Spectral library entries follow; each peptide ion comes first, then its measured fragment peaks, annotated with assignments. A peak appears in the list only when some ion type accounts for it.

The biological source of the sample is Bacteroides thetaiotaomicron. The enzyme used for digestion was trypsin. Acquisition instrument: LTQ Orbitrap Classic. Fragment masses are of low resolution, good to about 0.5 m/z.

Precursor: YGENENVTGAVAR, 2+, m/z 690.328
574.5:100 y6
673.5:44 y7
787.5:43 y8
473.5:29 y5
681.4:27 precursor-H2O 2+
789.4:24 b7-NH3
1030.6:19 y10
806.4:16 b7
345.3:16 y3
575.5:14 y6 13C
916.6:13 y9
788.7:12 y8 13C
246.3:11 y2
890.4:10 b8-NH3
593.2:9 b5
1134.5:9 b11
416.3:7 y4
456.3:7 y5-NH3
Est. probability: 99%

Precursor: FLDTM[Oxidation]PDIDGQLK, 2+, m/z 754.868
885.5:100 y8
624.4:33 b5
746.1:24 precursor-H2O 2+
606.4:15 b5-H2O
1248.6:14 y11
1032.6:12 y9
1133.5:11 y10
560.4:11 y5
788.5:10 y7
615.9:8 y11-H2O 2+
886.6:7 y8 13C
949.4:6 b8
445.4:5 y4
1064.4:4 b9
376.3:4 b3
596.3:4 a5
Est. probability: 99%